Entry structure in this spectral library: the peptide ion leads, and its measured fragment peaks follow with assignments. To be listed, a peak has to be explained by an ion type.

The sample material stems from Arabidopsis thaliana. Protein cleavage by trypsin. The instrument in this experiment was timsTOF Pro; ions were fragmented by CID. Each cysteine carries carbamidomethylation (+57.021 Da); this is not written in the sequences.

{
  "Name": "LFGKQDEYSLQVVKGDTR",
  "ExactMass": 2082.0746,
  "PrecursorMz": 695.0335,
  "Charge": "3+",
  "msms": [[276.172, 62, "y2"], [448.218, 52, "y4"], [508.298, 43, "y9^2+"], [534.753, 66, "b9^2+"], [574.349, 74, "b5"], [576.322, 186, "y5"], [655.335, 48, "b11^2+"], [675.381, 122, "y6"], [689.042, 44, "precursor-H2O^3+"], [689.364, 50, "b6"], [755.386, 58, "y13^2+"], [774.454, 135, "y7"], [902.516, 55, "y8"], [904.469, 98, "b16^2+"], [1637.837, 174, "y14"], [1765.922, 172, "y15"], [1822.968, 288, "y16"], [1970.013, 152, "y17"], [2083.105, 999, "precursor"]]
}
ID confidence: 99%

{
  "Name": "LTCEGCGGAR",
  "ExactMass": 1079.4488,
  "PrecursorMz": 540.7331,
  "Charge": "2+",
  "msms": [[215.143, 59, "b2"], [290.086, 65, "internal CE"], [347.105, 31, "internal CEG"], [357.158, 386, "b3-H2O"], [360.210, 75, "y4"], [520.240, 87, "y5"], [531.736, 90, "precursor-H2O^2+"], [577.260, 783, "y6"], [706.303, 510, "y7"], [848.321, 166, "y8-H2O"], [849.306, 54, "y8-NH3"], [866.335, 999, "y8"], [949.366, 39, "y9-H2O"], [950.370, 45, "y9-NH3"], [967.383, 466, "y9"]]
}
ID confidence: 99%

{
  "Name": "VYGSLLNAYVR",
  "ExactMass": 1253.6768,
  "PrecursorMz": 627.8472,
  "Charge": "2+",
  "msms": [[235.149, 169, "a2"], [274.187, 76, "y2"], [320.161, 73, "b3"], [389.182, 97, "b4-H2O"], [492.288, 57, "a5"], [508.290, 116, "y4"], [520.279, 53, "b5"], [619.347, 93, "precursor-NH3^2+"], [622.341, 493, "y5"], [735.427, 725, "y6"], [848.514, 194, "y7"], [935.546, 212, "y8"], [974.571, 71, "y9-H2O"], [992.561, 999, "y9"], [1155.639, 131, "y10"]]
}
ID confidence: 99%